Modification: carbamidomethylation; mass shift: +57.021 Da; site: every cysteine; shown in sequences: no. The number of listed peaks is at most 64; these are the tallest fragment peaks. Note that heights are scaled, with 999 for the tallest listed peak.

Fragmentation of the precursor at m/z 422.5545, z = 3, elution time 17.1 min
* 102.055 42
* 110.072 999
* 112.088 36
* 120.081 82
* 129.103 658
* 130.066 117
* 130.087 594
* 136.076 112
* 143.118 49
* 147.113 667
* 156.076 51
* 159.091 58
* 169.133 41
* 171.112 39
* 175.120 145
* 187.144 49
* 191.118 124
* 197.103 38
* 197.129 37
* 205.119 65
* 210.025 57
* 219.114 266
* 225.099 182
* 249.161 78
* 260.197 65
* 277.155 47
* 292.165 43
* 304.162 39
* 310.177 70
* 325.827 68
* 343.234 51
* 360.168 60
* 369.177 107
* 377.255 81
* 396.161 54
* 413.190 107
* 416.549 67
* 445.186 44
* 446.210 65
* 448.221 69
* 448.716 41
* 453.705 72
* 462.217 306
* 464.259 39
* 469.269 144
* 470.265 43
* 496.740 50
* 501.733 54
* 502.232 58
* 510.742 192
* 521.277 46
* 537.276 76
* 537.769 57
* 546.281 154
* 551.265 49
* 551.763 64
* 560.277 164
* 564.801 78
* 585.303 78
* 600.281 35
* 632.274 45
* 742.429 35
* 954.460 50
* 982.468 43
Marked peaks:
147.11 y1
343.23 y3
742.43 y6
464.26 y8²⁺
521.28 y9²⁺
564.80 y10²⁺
225.10 b2
396.16 b4
369.18 b7²⁺
462.22 b8²⁺
510.74 b9²⁺
560.28 b10²⁺
129.10 y1-H2O
130.09 y1-NH3
360.17 b7-H2O²⁺
453.71 b8-NH3²⁺
501.73 b9-H2O²⁺
502.23 b9-NH3²⁺
551.27 b10-H2O²⁺
551.76 b10-NH3²⁺
197.10 a2
416.55 prec-H2O³⁺
169.13 internal-PV-CO
197.13 internal-PV
110.07 imm H
112.09 imm R-NH3
159.09 imm W
Top hit: HSNGQGRWPVK - confident
Calculated mass: 1264.6425 Da
Intensity explained: 63%
Backbone bonds with an ion: 9 of 10
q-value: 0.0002
Order taken from the database: G6-R7

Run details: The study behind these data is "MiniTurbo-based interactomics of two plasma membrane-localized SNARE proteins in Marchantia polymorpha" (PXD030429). Species: Marchantia polymorpha. The digest was prepared with trypsin. Recorded with HCD fragmentation (instrument: Q Exactive).